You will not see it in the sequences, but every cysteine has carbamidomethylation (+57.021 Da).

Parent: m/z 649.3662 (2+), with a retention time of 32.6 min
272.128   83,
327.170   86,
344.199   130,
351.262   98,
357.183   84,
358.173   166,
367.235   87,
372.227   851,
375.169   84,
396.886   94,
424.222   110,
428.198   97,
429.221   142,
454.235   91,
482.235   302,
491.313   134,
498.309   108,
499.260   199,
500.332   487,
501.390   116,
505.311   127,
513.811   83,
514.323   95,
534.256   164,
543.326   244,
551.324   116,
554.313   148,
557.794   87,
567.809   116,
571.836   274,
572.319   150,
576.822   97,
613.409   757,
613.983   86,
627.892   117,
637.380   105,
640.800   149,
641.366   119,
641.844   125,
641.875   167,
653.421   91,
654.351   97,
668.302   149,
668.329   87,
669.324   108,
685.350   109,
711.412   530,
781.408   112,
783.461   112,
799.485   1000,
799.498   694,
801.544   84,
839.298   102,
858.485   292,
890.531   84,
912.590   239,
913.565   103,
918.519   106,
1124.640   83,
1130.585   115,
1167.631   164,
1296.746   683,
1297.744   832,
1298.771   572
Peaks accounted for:
- y4, 372.227
- y5, 500.332
- y6, 613.409
- y7, 799.485
- y8, 912.590
- y9(2+), 513.811
- b3, 272.128
- b5, 499.260
- y10-17, 1124.640
- b5-17, 482.235
- b6-17, 668.302
- b7-17, 781.408
- b11-17(2+), 567.809
- precursor, 1297.744
Assignment: GVDNIWIKPGAK (confidence 70%) / something unlisted (confidence 30%)

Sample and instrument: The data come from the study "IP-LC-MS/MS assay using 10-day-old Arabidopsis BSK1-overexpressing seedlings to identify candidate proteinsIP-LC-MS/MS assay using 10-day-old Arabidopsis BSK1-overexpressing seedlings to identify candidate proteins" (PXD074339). The sample was obtained from Arabidopsis thaliana. Sample conditions: material: seedlings; time: 10 days; extract: anti-GFP immunoprecipitation. For digestion, trypsin was used. The measurements used timsTOF Pro as the mass spectrometer and CID for fragmentation.